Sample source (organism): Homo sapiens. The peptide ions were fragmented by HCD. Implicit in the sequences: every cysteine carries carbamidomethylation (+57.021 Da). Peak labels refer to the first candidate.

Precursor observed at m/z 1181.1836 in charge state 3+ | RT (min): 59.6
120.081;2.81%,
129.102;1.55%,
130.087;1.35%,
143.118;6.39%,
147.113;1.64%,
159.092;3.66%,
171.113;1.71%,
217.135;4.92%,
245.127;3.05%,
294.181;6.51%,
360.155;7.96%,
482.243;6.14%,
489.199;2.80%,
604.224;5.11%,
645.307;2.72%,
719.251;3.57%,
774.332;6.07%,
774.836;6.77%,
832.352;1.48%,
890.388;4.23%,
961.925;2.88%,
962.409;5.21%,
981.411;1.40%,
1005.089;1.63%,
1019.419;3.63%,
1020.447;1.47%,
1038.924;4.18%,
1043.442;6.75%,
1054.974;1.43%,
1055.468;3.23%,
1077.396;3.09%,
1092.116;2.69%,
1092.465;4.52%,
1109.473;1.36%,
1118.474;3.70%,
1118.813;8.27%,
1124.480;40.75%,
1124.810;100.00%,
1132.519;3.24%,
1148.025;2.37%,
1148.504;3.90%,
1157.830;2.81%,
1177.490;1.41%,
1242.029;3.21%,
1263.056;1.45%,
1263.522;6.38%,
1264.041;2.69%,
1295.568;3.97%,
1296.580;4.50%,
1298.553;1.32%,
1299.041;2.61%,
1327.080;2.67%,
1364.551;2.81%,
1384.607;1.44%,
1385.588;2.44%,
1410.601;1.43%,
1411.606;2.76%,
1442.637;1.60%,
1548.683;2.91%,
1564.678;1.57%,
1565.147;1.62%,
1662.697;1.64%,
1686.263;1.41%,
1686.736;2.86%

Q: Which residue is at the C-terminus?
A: Lysine [K].

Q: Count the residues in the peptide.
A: Its length is 29 residues.

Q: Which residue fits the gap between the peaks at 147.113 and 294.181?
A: The interval measures 147.068 and matches phenylalanine (F), residue mass 147.068.

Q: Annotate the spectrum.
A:
147.11: y1
294.18: y2
482.24: y4
645.31: y5
890.39: y7
1019.42: y8
1132.52: y9
1295.57: y10
1410.60: y11
1662.70: y13
961.93: y15^2
1054.97: y16^2
1148.03: y18^2
1263.06: y20^2
1327.08: y21^2
1384.61: y22^2
1124.48: y27^3
171.11: b2
774.33: b7
129.10: y1-18
130.09: y1-17
143.12: a2
360.16: int PFD
489.20: int PFDE
604.22: int PFDED
719.25: int PFDEDD
120.08: immonium F
159.09: immonium W
1055.47: y16^2 iso1
1124.81: y27^3 iso1
1296.58: y10 iso1

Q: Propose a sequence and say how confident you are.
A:
1. AVPFDEDDKDDSVWFLDHDYLENMYGMFK [0.99]